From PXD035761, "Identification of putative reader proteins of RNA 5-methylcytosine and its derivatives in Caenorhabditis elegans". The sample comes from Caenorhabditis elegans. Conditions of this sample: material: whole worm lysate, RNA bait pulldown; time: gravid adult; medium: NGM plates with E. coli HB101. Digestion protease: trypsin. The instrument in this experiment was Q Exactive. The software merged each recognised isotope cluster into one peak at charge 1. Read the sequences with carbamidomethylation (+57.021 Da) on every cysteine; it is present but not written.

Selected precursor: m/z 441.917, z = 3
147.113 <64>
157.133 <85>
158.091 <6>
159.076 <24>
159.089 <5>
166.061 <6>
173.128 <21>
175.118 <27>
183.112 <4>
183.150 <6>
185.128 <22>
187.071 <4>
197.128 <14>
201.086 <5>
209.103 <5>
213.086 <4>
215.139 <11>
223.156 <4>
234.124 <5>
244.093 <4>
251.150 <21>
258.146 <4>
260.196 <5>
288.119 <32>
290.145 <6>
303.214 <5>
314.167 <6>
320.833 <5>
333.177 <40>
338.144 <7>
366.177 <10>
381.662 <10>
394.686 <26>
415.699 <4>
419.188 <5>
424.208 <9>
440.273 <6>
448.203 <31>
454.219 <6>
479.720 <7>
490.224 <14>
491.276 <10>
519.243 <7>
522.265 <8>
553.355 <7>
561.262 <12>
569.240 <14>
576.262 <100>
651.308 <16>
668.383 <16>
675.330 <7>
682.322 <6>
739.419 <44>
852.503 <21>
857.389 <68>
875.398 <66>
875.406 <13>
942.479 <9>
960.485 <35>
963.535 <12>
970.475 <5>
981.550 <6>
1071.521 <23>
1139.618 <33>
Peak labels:
mz,ion
147.113,y1
303.214,y2
440.273,y3
553.355,y4
668.383,y5
739.419,y6
852.503,y7
981.550,y8
491.276,y8++
1139.618,y10
185.128,b2
963.535,y8-H2O
157.133,a2
288.119,internal-SAE
366.177,internal-DLH
Rank 1: ALSAELADLHRK
How sure: 0.99
Mods: none; Backbone bonds with an ion: 9 of 11; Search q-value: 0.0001; Neutral mass: 1322.729 Da